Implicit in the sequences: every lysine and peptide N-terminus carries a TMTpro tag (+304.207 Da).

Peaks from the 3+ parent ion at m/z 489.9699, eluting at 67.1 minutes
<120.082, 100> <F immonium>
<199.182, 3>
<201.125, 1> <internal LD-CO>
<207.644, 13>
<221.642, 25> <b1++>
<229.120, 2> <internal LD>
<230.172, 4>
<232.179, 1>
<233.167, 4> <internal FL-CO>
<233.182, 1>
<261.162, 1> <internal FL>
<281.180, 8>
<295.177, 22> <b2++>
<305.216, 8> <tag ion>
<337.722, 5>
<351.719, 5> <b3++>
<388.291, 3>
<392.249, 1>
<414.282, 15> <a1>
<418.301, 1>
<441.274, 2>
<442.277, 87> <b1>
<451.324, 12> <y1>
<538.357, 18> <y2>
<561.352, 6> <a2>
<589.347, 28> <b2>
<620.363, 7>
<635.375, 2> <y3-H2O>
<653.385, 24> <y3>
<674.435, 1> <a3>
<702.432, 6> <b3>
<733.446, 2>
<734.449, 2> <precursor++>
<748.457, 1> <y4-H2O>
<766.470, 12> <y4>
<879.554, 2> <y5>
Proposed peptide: HFLLDSK
ID confidence: near certain, 98%
Next best: none close
Modified residues: only the fixed ones | Monoisotopic mass: 1466.8742 Da | Explained intensity: 88% | Taxon: Mus musculus | Residues the ladder does not order: none

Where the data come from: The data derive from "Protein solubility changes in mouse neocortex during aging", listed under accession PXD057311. The sample originates from Mus musculus. Recorded for this sample: run type: fraction series; material: neocortex; fraction: basic pH fraction 20. Cleavage enzyme: trypsin. Tandem mass spectra were obtained on Orbitrap Exploris 480 by means of HCD fragmentation.